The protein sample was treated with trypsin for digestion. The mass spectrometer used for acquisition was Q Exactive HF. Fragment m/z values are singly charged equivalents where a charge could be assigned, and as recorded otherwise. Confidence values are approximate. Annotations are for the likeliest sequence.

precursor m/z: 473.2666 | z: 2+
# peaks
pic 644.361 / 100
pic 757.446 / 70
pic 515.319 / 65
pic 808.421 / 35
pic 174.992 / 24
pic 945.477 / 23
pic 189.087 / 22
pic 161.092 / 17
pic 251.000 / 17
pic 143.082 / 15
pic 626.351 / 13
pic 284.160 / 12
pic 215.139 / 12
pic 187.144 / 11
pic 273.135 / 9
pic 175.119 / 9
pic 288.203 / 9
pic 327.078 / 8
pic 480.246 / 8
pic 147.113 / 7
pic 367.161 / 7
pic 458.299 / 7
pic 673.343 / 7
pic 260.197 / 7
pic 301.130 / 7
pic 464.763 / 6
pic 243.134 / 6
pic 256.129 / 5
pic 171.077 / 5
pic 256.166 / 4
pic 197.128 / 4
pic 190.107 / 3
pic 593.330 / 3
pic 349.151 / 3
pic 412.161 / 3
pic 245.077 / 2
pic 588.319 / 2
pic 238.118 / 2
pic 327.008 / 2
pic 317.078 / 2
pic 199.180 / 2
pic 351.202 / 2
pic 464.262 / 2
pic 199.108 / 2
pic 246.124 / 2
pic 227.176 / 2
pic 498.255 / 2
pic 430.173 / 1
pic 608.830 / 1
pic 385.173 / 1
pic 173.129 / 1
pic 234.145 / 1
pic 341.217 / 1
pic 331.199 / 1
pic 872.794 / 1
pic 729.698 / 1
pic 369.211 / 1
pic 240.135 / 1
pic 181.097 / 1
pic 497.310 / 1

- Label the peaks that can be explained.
  147.11 -> y1, 260.20 -> y2, 458.30 -> y4, 515.32 -> y5, 644.36 -> y6, 757.45 -> y7, 189.09 -> b2, 497.31 -> y5-18, 626.35 -> y6-18, 171.08 -> b2-18, 284.16 -> b3-18, 161.09 -> a2, 464.26 -> prec-18^2, 181.10 -> internal PT-18, 187.14 -> internal TI-28, 197.13 -> internal TI-18, 199.11 -> internal PT, 215.14 -> internal TI, 238.12 -> internal GPT-18, 243.13 -> internal IE, 256.13 -> internal GPT, 369.21 -> internal GPTI, 385.17 -> internal EGPT

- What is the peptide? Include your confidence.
  STIEGPTIK
Assignment confidence: 0.99
Other contenders: none close

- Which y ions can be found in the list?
  y1, y2, y4, y5, y6 and y7.